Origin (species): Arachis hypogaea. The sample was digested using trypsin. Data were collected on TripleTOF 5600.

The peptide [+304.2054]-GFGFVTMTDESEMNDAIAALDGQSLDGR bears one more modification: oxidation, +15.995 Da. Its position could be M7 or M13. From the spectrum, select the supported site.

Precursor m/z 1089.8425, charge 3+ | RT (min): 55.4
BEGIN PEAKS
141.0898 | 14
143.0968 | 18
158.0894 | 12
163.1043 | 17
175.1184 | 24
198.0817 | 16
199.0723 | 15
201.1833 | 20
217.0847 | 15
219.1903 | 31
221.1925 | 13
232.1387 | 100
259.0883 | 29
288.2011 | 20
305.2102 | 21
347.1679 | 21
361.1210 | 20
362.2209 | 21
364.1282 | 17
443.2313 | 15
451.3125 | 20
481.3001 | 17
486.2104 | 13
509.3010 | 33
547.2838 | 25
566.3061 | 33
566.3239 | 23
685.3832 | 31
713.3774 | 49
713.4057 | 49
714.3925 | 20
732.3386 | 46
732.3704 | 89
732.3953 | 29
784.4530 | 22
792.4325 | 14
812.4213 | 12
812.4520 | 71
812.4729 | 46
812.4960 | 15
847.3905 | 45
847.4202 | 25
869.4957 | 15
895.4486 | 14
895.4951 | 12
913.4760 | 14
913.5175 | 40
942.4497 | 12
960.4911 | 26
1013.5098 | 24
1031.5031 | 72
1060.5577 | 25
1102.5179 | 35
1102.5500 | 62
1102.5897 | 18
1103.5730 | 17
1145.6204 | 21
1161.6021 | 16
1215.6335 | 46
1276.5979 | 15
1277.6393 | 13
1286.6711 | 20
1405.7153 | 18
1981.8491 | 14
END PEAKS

M7 bears the modification, and the peptide is [+304.2054]-GFGFVTM[+15.9949]TDESEMNDAIAALDGQSLDGR. The fragment evidence, b7 at 1060.5577, b8 at 1161.6021 and b9 at 1276.5979, agrees with M7 but not with M13.

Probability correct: 0.98
Ion assignments:
158.0894: y1-NH3
175.1184: y1
232.1387: y2
305.2102: whole tag
347.1679: y3
361.1210: internal MND
443.2313: y4-NH3
481.3001: a2
509.3010: b2
547.2838: y5
566.3239: b3
713.4057: b4
732.3704: y7
812.4520: b5
847.3905: y8
895.4951: b6-H2O
913.5175: b6
942.4497: y9-H2O
960.4911: y9
1013.5098: y10-H2O
1031.5031: y10
1060.5577: b7
1102.5500: y11
1161.6021: b8
1215.6335: y12
1276.5979: b9
1286.6711: y13
1981.8491: b15